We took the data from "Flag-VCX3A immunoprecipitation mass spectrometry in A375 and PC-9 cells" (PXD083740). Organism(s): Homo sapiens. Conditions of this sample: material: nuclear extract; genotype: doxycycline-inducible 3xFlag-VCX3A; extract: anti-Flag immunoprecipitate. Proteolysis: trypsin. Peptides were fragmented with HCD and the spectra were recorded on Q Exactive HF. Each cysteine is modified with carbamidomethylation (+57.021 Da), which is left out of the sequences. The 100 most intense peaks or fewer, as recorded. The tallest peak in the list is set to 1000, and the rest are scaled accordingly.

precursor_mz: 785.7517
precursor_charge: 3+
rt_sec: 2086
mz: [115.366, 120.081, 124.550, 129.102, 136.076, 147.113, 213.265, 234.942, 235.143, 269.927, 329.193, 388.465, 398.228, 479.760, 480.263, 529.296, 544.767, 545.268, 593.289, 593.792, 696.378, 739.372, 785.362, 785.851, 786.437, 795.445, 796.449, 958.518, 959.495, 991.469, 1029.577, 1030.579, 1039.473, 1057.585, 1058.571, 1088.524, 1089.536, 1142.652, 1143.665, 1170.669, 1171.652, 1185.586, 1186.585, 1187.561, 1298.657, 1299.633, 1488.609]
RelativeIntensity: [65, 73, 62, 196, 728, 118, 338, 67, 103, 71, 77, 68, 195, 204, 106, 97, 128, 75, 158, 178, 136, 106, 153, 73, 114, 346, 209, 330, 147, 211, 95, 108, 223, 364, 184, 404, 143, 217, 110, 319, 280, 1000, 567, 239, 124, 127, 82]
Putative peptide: GSVRAPQVYVLPPPEEEMTKK
Chance of being right: 90%
Elemental formula: C105H171N27O32S
Monoisotopic mass: 2354.2304 Da
Precursor mass error: +1.2 ppm
Explained intensity: 69%
Backbone bonds with an ion: 8 of 20
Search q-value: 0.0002
Neutral mass: 2354.233 Da
Residues the ladder does not order: G1-Q7, P14-K20
Peak annotations: y1-H2O 129.102, imm(Y) 136.076, y1 147.113, b8++ 398.228, b9++ 479.760, b9++ iso1 480.263, b10++ 529.296, y9++ 544.767, y9++ iso1 545.268, y10++ 593.289, y10++ iso1 593.792, b7 696.378, b8 795.445, b8 iso1 796.449, b9 958.518, y8 991.469, a10 1029.577, a10 iso1 1030.579, b10 1057.585, y9 1088.524, y9 iso1 1089.536, b11 1170.669, y10 1185.586, y10 iso1 1186.585, y11 1298.657